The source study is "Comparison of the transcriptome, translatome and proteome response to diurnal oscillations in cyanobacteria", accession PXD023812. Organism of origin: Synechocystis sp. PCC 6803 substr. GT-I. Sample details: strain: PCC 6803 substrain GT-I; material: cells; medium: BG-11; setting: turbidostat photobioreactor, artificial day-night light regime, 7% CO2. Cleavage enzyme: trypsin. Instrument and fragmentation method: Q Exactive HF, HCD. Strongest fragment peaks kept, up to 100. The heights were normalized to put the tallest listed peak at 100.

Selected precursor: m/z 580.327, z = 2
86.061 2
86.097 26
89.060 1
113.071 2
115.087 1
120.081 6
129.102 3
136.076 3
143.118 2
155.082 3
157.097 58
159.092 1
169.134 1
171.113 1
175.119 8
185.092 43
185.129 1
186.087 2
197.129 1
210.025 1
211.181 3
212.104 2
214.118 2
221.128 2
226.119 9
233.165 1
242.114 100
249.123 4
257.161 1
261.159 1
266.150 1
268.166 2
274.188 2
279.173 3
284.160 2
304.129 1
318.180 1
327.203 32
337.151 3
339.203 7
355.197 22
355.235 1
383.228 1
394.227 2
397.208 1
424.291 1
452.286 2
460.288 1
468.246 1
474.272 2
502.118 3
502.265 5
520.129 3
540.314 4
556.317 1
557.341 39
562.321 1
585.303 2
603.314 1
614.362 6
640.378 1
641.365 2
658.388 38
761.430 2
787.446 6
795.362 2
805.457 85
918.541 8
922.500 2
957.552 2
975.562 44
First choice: (+26.02)-SAGLFTPSVVR
Reliability: probable, 85%
Close rivals: n/a
Modifications: an acetaldehyde adduct on the N-terminus | Calculated monoisotopic mass: 1158.6397 Da | Share of listed intensity explained: 88% | Cleavages seen: 8 of 10 | Source protein: Sll1130 protein (sll1130, P73488) | Location: 68-78 | Protein's organism: Synechocystis sp.
Fragment assignments:
y1 175.119
y2 274.188
y4 460.288
y5 557.341
y5(2+) 279.173
y6 658.388
y7 805.457
y8 918.541
y9 975.562
b2 185.092
b3 242.114
b4 355.197
b5 502.265
b6 603.314
y2-NH3 257.161
y5-NH3 540.314
y6-H2O 640.378
y6-NH3 641.365
y7-H2O 787.446
y7-H2O(2+) 394.227
y9-H2O 957.552
b6-H2O 585.303
a1 86.061
a2 157.097
a3 214.118
a4 327.203
a5 474.272
int GL-CO 143.118
int GL 171.113
int FT-CO 221.128
int LF-CO 233.165
int FT 249.123
int LF 261.159
int PSV-H2O 266.150
int PSV 284.160
int GLF 318.180
int PSVV 383.228
immonium L/I 86.097
immonium F 120.081